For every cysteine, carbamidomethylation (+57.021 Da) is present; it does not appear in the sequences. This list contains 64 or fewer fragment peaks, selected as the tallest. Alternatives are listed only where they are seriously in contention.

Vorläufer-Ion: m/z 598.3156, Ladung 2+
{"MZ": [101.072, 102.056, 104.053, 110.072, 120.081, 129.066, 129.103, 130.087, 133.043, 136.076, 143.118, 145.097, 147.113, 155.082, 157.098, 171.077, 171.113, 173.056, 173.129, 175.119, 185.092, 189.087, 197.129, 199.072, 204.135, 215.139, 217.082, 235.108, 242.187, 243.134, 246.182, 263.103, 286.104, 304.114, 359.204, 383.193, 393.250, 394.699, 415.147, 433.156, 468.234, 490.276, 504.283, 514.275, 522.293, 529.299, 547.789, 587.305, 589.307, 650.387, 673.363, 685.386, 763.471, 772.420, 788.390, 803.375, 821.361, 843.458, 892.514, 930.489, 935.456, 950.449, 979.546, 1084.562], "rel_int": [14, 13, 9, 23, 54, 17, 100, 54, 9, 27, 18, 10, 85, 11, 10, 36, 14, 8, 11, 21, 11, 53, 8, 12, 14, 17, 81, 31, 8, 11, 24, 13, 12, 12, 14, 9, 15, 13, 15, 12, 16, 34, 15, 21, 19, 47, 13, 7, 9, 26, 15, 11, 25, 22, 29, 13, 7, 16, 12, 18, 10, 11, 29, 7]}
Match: TDSELKEFVK
Confidence in the match: confident
Other candidates: none in contention
Precursor mass error: +2.9 ppm; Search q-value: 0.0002; Observed mass: 1194.617 Da
What each peak is: imm E at 102.056; imm F at 120.081; y1-H2O at 129.103; y1-NH3 at 130.087; y1 at 147.113; a2 at 189.087; b2-H2O at 199.072; internal EL-CO at 215.139; b2 at 217.082; internal LK at 242.187; internal EL at 243.134; y2 at 246.182; b3-H2O at 286.104; b3 at 304.114; y3 at 393.250; b4-H2O at 415.147; b4 at 433.156; y8 2+ at 490.276; y4-H2O at 504.283; y4 at 522.293; y9 2+ at 547.789; prec-H2O 2+ at 589.307; y5 at 650.387; y6 at 763.471; b7 at 803.375; y7 at 892.514; b8 at 950.449; y8 at 979.546

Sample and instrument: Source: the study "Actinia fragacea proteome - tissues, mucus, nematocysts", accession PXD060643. Sample: Actinia fragacea. Sample conditions: extract: SDT buffer protein extract, trypsin digest. The digest was prepared with trypsin. Note that the data were acquired on Q Exactive HF with HCD fragmentation.